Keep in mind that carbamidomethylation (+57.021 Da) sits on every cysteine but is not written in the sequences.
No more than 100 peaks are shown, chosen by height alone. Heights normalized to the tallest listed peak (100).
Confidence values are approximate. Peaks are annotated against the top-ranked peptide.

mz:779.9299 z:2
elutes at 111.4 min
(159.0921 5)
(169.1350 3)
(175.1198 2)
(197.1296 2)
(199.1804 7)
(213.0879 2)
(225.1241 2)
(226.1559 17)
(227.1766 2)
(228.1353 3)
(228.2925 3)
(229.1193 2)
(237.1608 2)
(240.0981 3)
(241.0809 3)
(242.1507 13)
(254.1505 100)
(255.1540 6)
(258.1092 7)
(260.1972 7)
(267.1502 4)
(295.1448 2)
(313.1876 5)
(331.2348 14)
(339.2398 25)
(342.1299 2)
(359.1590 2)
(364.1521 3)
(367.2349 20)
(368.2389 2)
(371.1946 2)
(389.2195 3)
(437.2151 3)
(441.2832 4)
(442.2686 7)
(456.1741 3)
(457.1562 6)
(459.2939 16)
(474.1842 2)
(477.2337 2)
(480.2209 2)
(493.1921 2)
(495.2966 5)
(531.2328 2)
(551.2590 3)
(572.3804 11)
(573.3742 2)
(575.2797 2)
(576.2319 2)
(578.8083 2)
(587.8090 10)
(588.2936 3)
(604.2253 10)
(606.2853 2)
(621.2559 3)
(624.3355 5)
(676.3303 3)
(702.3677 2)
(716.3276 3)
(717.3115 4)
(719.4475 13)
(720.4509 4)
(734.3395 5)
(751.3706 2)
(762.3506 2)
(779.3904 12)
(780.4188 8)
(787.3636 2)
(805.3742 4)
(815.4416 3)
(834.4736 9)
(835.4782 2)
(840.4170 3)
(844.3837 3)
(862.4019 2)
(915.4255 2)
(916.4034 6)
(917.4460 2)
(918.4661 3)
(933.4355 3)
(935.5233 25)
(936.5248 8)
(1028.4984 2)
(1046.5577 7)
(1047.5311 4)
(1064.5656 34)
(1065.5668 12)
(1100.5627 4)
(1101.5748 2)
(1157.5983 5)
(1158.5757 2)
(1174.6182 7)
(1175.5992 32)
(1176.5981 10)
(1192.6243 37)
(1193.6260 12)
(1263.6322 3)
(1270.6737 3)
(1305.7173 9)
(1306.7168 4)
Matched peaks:
| m/z | ion |
|---|---|
| 260.1972 | y2 |
| 331.2348 | y3 |
| 459.2939 | y4 |
| 572.3804 | y5 |
| 719.4475 | y6 |
| 834.4736 | y7 |
| 935.5233 | y8 |
| 1064.5656 | y9 |
| 1192.6243 | y10 |
| 1305.7173 | y11 |
| 254.1505 | b3 |
| 367.2349 | b4 |
| 495.2966 | b5 |
| 624.3355 | b6 |
| 840.4170 | b8 |
| 1100.5627 | b10 |
| 441.2832 | y4-H2O |
| 442.2686 | y4-NH3 |
| 1046.5577 | y9-H2O |
| 1047.5311 | y9-NH3 |
| 1174.6182 | y10-H2O |
| 1175.5992 | y10-NH3 |
| 587.8090 | y10-H2O++ |
| 226.1559 | a3 |
| 339.2398 | a4 |
| 199.1804 | int(LI-CO) |
| 227.1766 | int(LI) |
| 240.0981 | int(QE-H2O) |
| 242.1507 | int(IQ) |
| 258.1092 | int(QE) |
| 313.1876 | int(LQA) |
| 359.1590 | int(QET) |
| 364.1521 | int(TDF) |
| 371.1946 | int(IQE) |
| 389.2195 | int(FLQ) |
| 474.1842 | int(QETD) |
| 477.2337 | int(TDFL) |
| 493.1921 | int(ETDF) |
| 255.1540 | b3 13C |
| 368.2389 | b4 13C |
| 720.4509 | y6 13C |
| 835.4782 | y7 13C |
| 936.5248 | y8 13C |
| 1065.5668 | y9 13C |
| 1101.5748 | b10 13C |
| 1176.5981 | y10-NH3 13C |
| 1193.6260 | y10 13C |
| 1306.7168 | y11 13C |
Call: [Delta:H(2)C(2)]-GGLIQETDFLQALK
Assignment confidence: 90%
Mods: an acetaldehyde adduct on the N-terminus; Calculated mass: 1557.8403 Da; Matched intensity: 77%; Cleavages seen: 10 of 13; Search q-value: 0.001

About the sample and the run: The sample was obtained from Bombyx mori. Sample conditions: material: whole animal; time: pupa, day 3 post-pupation; stage: pupa. Peptides were generated by digestion with trypsin. Mass spectrometer: Orbitrap Exploris 480. Fragmentation method: HCD.